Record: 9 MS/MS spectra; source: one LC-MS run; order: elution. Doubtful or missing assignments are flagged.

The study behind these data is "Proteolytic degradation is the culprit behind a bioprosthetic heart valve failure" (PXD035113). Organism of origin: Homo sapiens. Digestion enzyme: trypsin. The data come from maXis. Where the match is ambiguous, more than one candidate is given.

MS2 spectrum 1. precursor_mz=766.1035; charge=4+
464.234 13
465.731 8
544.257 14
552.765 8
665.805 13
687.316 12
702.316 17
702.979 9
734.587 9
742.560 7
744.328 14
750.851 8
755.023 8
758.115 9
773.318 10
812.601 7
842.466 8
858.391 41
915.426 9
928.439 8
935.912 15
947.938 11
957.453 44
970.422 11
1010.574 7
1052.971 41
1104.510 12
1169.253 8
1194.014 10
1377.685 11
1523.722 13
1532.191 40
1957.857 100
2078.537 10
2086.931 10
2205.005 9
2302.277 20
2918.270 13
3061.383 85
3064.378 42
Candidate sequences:
1. SRWQEGNVFSC[+57.0215]SVM[+15.9949]HEALHNHYTQK (confidence 90%)
Modified residues: carbamidomethylation on C11 and oxidation on M14
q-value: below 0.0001
Protein: Immunoglobulin heavy constant gamma 4 (IGHG4, P01861)
Species: Homo sapiens
Peak assignments:
464.234 13 y7++
465.731 8 unknown
544.257 14 b9-NH3++
552.765 8 b9++
665.805 13 unknown
687.316 12 b5
702.316 17 y17+++
702.979 9 unknown
734.587 9 unknown
742.560 7 unknown
744.328 14 b6
750.851 8 unknown
755.023 8 unknown
758.115 9 unknown
773.318 10 unknown
812.601 7 unknown
842.466 8 unknown
858.391 41 b7
915.426 9 unknown
928.439 8 unknown
935.912 15 y15++
947.938 11 unknown
957.453 44 b8
970.422 11 y16-H2O++
1010.574 7 unknown
1052.971 41 y17++
1104.510 12 b9
1169.253 8 unknown
1194.014 10 unknown
1377.685 11 y11
1523.722 13 unknown
1532.191 40 unknown
1957.857 100 y16
2078.537 10 unknown
2086.931 10 y17-H2O
2205.005 9 unknown
2302.277 20 unknown
2918.270 13 unknown
3061.383 85 precursor
3064.378 42 unknown

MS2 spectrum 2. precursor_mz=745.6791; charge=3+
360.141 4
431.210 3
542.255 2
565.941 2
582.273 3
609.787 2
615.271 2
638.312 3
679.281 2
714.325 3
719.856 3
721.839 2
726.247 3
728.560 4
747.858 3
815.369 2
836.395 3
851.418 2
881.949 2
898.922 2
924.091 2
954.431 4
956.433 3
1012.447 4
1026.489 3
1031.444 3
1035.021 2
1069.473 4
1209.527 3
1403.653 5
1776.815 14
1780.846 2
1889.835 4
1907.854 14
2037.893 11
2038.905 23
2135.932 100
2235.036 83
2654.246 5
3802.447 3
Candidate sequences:
1. VPMMLQDQEHHWYLHDR (confidence 90%)
Modified residues: none
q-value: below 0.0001
Protein: Kallistatin (SERPINA4, P29622)
Species: Homo sapiens
Peak assignments:
360.141 4 int PMM
431.210 3 unknown
542.255 2 unknown
565.941 2 unknown
582.273 3 y8++
609.787 2 unknown
615.271 2 unknown
638.312 3 unknown
679.281 2 unknown
714.325 3 unknown
719.856 3 unknown
721.839 2 unknown
726.247 3 unknown
728.560 4 unknown
747.858 3 unknown
815.369 2 b7
836.395 3 unknown
851.418 2 unknown
881.949 2 unknown
898.922 2 unknown
924.091 2 unknown
954.431 4 y14++
956.433 3 unknown
1012.447 4 unknown
1026.489 3 y7
1031.444 3 unknown
1035.021 2 unknown
1069.473 4 unknown
1209.527 3 b10
1403.653 5 unknown
1776.815 14 y13
1780.846 2 unknown
1889.835 4 y14-H2O
1907.854 14 y14
2037.893 11 unknown
2038.905 23 y15
2135.932 100 y16
2235.036 83 unknown
2654.246 5 unknown
3802.447 3 unknown

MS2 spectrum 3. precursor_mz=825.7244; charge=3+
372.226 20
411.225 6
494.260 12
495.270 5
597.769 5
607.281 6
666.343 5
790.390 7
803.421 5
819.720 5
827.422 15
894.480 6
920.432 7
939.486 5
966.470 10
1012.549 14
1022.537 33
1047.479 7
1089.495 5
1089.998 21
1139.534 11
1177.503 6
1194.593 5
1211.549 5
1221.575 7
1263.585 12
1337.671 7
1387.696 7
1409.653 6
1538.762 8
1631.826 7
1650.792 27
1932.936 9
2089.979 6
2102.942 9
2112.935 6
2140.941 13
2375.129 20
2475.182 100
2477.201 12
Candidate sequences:
1. TPVSC[+57.0215]FNIQM[+15.9949]C[+57.0215]VGATGHNIPQK (confidence 60%)
Peak assignments:
372.226 20 y3
411.225 6 unknown
494.260 12 unknown
495.270 5 unknown
597.769 5 unknown
607.281 6 unknown
666.343 5 unknown
790.390 7 unknown
803.421 5 unknown
819.720 5 precursor-H2O+++
827.422 15 unknown
894.480 6 y8
920.432 7 unknown
939.486 5 unknown
966.470 10 unknown
1012.549 14 unknown
1022.537 33 y10
1047.479 7 b9
1089.495 5 y19++
1089.998 21 unknown
1139.534 11 unknown
1177.503 6 b10-NH3
1194.593 5 unknown
1211.549 5 unknown
1221.575 7 unknown
1263.585 12 unknown
1337.671 7 unknown
1387.696 7 unknown
1409.653 6 unknown
1538.762 8 unknown
1631.826 7 unknown
1650.792 27 unknown
1932.936 9 unknown
2089.979 6 unknown
2102.942 9 unknown
2112.935 6 unknown
2140.941 13 unknown
2375.129 20 unknown
2475.182 100 unknown
2477.201 12 unknown

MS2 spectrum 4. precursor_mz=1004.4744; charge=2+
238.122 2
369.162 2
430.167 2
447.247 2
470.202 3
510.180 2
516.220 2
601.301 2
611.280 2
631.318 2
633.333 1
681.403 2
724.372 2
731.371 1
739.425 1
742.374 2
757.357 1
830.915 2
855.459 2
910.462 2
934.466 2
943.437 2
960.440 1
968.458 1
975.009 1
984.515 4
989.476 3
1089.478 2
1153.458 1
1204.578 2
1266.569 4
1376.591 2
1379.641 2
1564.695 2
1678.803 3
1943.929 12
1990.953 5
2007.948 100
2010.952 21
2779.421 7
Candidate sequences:
1. MGPTELLIEM[+15.9949]EDWKGDK (confidence 90%)
Modified residues: oxidation on M10
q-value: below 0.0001
Protein: Fibrinogen beta chain (FGB, P02675)
Species: Homo sapiens
Peak assignments:
238.122 2 unknown
369.162 2 b4-H2O
430.167 2 unknown
447.247 2 unknown
470.202 3 unknown
510.180 2 unknown
516.220 2 b5
601.301 2 unknown
611.280 2 b6-H2O
631.318 2 unknown
633.333 1 y5
681.403 2 unknown
724.372 2 b7-H2O
731.371 1 unknown
739.425 1 unknown
742.374 2 b7
757.357 1 unknown
830.915 2 unknown
855.459 2 b8
910.462 2 unknown
934.466 2 unknown
943.437 2 unknown
960.440 1 y8-CH4SO
968.458 1 unknown
975.009 1 unknown
984.515 4 b9
989.476 3 unknown
1089.478 2 y9-CH4SO
1153.458 1 unknown
1204.578 2 unknown
1266.569 4 y10
1376.591 2 unknown
1379.641 2 y11
1564.695 2 unknown
1678.803 3 unknown
1943.929 12 unknown
1990.953 5 unknown
2007.948 100 unknown
2010.952 21 unknown
2779.421 7 unknown

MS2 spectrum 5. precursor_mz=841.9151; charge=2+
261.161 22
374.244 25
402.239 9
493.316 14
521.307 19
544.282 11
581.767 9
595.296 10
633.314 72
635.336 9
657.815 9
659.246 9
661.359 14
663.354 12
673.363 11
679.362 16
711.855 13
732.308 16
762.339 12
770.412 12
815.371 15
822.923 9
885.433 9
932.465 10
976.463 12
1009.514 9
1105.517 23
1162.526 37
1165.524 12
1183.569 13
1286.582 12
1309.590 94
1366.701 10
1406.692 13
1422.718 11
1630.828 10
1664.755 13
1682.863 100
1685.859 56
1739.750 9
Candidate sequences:
1. FLLFGETNQGC[+57.0215]QIR (confidence 90%)
Modified residues: carbamidomethylation on C11
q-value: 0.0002
Protein: Hepatic triacylglycerol lipase (LIPC, P11150)
Species: Homo sapiens
Peak assignments:
261.161 22 b2
374.244 25 b3
402.239 9 unknown
493.316 14 a4
521.307 19 b4
544.282 11 unknown
581.767 9 y10++
595.296 10 unknown
633.314 72 y5
635.336 9 unknown
657.815 9 unknown
659.246 9 unknown
661.359 14 unknown
663.354 12 unknown
673.363 11 unknown
679.362 16 unknown
711.855 13 y12++
732.308 16 unknown
762.339 12 unknown
770.412 12 unknown
815.371 15 unknown
822.923 9 unknown
885.433 9 unknown
932.465 10 unknown
976.463 12 y8
1009.514 9 unknown
1105.517 23 y9
1162.526 37 y10
1165.524 12 unknown
1183.569 13 unknown
1286.582 12 unknown
1309.590 94 y11
1366.701 10 unknown
1406.692 13 unknown
1422.718 11 unknown
1630.828 10 unknown
1664.755 13 unknown
1682.863 100 unknown
1685.859 56 unknown
1739.750 9 unknown

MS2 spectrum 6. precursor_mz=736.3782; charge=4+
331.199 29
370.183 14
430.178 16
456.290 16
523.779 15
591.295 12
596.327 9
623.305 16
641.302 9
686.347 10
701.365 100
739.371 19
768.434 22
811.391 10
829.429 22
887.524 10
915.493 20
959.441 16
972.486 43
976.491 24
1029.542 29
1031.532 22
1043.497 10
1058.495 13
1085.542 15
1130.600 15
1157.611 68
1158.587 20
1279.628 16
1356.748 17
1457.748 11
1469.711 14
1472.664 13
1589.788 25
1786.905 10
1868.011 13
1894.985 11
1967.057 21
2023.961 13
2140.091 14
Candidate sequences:
1. SVLRPSQFGGQPC[+57.0215]TAPLVAFQPC[+57.0215]IPSK (confidence 90%)
Modified residues: carbamidomethylation on C13 and carbamidomethylation on C23
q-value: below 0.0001
Protein: Complement component C6 (C6, P13671)
Species: Homo sapiens
Peak assignments:
331.199 29 y3
370.183 14 unknown
430.178 16 int PC[+57.0215]TA
456.290 16 b4
523.779 15 unknown
591.295 12 unknown
596.327 9 unknown
623.305 16 unknown
641.302 9 unknown
686.347 10 unknown
701.365 100 y6
739.371 19 unknown
768.434 22 b7
811.391 10 unknown
829.429 22 y7
887.524 10 unknown
915.493 20 b8
959.441 16 unknown
972.486 43 unknown
976.491 24 y8
1029.542 29 b10
1031.532 22 unknown
1043.497 10 unknown
1058.495 13 unknown
1085.542 15 unknown
1130.600 15 unknown
1157.611 68 b11
1158.587 20 unknown
1279.628 16 unknown
1356.748 17 y12
1457.748 11 unknown
1469.711 14 unknown
1472.664 13 unknown
1589.788 25 unknown
1786.905 10 unknown
1868.011 13 unknown
1894.985 11 unknown
1967.057 21 unknown
2023.961 13 unknown
2140.091 14 unknown

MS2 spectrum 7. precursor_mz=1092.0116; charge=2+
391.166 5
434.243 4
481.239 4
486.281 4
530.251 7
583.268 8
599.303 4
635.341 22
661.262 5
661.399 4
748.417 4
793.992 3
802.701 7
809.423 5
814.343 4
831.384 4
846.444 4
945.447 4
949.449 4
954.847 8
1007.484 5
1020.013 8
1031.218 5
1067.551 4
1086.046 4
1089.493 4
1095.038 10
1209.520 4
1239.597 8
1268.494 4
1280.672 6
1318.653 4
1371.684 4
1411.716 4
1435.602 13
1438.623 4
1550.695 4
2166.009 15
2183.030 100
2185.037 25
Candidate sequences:
1. LSSSFIITQNMFC[+57.0215]AGYDTK (confidence 90%)
Modified residues: carbamidomethylation on C13
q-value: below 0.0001
Protein: Coagulation factor X (F10, P00742)
Species: Homo sapiens
Peak assignments:
391.166 5 unknown
434.243 4 unknown
481.239 4 unknown
486.281 4 unknown
530.251 7 unknown
583.268 8 y5
599.303 4 unknown
635.341 22 b6
661.262 5 unknown
661.399 4 unknown
748.417 4 b7
793.992 3 unknown
802.701 7 unknown
809.423 5 unknown
814.343 4 y7
831.384 4 y14++
846.444 4 unknown
945.447 4 unknown
949.449 4 unknown
954.847 8 unknown
1007.484 5 unknown
1020.013 8 unknown
1031.218 5 unknown
1067.551 4 unknown
1086.046 4 unknown
1089.493 4 unknown
1095.038 10 unknown
1209.520 4 unknown
1239.597 8 unknown
1268.494 4 unknown
1280.672 6 unknown
1318.653 4 unknown
1371.684 4 unknown
1411.716 4 unknown
1435.602 13 y12
1438.623 4 unknown
1550.695 4 unknown
2166.009 15 unknown
2183.030 100 unknown
2185.037 25 unknown

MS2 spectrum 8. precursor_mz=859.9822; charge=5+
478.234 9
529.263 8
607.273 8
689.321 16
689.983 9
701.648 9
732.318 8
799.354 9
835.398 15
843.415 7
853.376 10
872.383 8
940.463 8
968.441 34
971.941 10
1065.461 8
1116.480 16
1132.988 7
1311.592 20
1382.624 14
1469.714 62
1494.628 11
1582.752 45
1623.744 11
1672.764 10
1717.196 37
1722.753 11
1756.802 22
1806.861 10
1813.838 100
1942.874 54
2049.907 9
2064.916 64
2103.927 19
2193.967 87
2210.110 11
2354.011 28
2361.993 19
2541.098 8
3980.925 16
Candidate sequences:
1. GKQYWEYQFQHQPSQEEC[+57.0215]EGSSLSAVFEHFAM[+15.9949]MQR (confidence 55%)
2. GKQYWEYQFQHQPSQEEC[+57.0215]EGSSLSAVFEHFAMM[+15.9949]QR (confidence 35%)
These differ only in where the modification sits.
Protein: Vitronectin (VTN, P04004)
Species: Homo sapiens
Peak assignments (first sequence):
478.234 9 unknown
529.263 8 unknown
607.273 8 b9-NH3++
689.321 16 unknown
689.983 9 unknown
701.648 9 y18+++
732.318 8 unknown
799.354 9 y6
835.398 15 y14++
843.415 7 unknown
853.376 10 unknown
872.383 8 unknown
940.463 8 unknown
968.441 34 b15++
971.941 10 y17++
1065.461 8 y8
1116.480 16 y19++
1132.988 7 unknown
1311.592 20 y10
1382.624 14 y11
1469.714 62 unknown
1494.628 11 unknown
1582.752 45 y13
1623.744 11 b12
1672.764 10 unknown
1717.196 37 unknown
1722.753 11 unknown
1756.802 22 y15
1806.861 10 unknown
1813.838 100 y16
1942.874 54 y17
2049.907 9 unknown
2064.916 64 b16
2103.927 19 unknown
2193.967 87 b17
2210.110 11 unknown
2354.011 28 b18
2361.993 19 unknown
2541.098 8 unknown
3980.925 16 unknown

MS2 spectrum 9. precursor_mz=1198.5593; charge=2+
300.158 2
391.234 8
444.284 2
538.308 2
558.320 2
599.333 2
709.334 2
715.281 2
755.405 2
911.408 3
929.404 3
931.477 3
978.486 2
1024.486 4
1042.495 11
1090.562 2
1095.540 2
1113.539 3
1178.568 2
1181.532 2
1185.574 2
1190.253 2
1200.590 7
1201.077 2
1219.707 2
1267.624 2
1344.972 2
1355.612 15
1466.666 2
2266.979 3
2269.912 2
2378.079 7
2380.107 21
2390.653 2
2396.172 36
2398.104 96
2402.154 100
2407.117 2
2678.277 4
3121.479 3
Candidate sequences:
1. GYEAMYTLLGNANGATC[+57.0215]AFPFK (confidence 60%)
Peak assignments:
300.158 2 unknown
391.234 8 y3
444.284 2 unknown
538.308 2 y4
558.320 2 unknown
599.333 2 unknown
709.334 2 unknown
715.281 2 b6
755.405 2 unknown
911.408 3 b8-H2O
929.404 3 b8
931.477 3 unknown
978.486 2 unknown
1024.486 4 b9-H2O
1042.495 11 b9
1090.562 2 unknown
1095.540 2 unknown
1113.539 3 unknown
1178.568 2 unknown
1181.532 2 unknown
1185.574 2 unknown
1190.253 2 unknown
1200.590 7 unknown
1201.077 2 unknown
1219.707 2 unknown
1267.624 2 unknown
1344.972 2 unknown
1355.612 15 unknown
1466.666 2 unknown
2266.979 3 unknown
2269.912 2 unknown
2378.079 7 unknown
2380.107 21 unknown
2390.653 2 unknown
2396.172 36 unknown
2398.104 96 unknown
2402.154 100 unknown
2407.117 2 unknown
2678.277 4 unknown
3121.479 3 unknown